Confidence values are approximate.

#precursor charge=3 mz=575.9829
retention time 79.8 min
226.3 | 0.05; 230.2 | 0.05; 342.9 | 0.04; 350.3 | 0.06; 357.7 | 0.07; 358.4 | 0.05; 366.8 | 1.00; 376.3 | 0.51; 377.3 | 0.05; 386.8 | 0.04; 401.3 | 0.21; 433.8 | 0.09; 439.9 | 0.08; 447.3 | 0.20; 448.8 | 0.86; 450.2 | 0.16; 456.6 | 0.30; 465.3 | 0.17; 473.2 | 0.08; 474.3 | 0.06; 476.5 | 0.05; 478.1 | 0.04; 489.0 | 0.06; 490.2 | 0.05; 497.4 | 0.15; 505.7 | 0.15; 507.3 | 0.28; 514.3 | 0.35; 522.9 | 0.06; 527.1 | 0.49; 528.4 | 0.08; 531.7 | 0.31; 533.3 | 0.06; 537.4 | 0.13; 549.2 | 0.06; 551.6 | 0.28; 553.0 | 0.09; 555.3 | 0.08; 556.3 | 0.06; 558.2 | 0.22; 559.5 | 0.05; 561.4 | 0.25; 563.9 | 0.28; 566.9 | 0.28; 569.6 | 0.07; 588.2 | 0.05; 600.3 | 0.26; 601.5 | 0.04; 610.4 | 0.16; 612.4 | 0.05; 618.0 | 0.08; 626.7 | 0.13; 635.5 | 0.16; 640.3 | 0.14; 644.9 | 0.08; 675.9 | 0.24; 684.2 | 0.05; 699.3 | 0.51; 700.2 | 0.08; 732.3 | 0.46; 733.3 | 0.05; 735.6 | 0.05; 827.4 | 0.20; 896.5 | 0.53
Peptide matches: {"[TMT6plex]-VSALVQS[Phospho]PQMK[TMT6plex]": "high, 99%"}
Elemental formula: C67[13C]8H131N16[15N]2O23PS | Error: -1.9 ppm | Bond coverage: 7 of 10 | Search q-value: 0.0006 | Taxon: Homo sapiens | Measured neutral mass: 1724.927 Da | Residues the ladder does not order: V1-L4
Assignments: 366.8 [y4 2+], 448.8 [b7-H3PO4 2+], 896.5 [b7-H3PO4], 376.3 [y1], 699.3 [y10 2+ or b5], 732.3 [y4], 514.3 [y6 2+], 507.3 [y2], 563.9 [y7 2+], 600.3 [b4], 561.4 [b9-H3PO4 2+], 675.9 [b10 2+], 401.3 [y5-H3PO4 2+], 827.4 [b6], 465.3 [y6-H3PO4 2+], 635.5 [y3], 610.4 [b9 2+], 450.2 [y5 2+], 497.4 [b8-H3PO4 2+], 626.7 [b10-H3PO4 2+], 537.4 [b8-H2O 2+], 350.3 [b5 2+], 733.3 [y4 isotope], 377.3 [y1 isotope], 601.5 [b4 isotope]

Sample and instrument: Organism of origin: Homo sapiens. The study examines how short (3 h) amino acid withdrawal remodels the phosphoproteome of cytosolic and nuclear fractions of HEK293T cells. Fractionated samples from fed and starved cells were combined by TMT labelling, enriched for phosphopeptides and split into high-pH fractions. Experimental condition: strain: HEK293T; material: cells; extract: phosphopeptide enrichment (Fe-NTA); fraction: 1. Enzyme used for proteolysis: trypsin. These are CID spectra acquired on Orbitrap Fusion Lumos. Expect fragment mass errors of up to 0.5 m/z.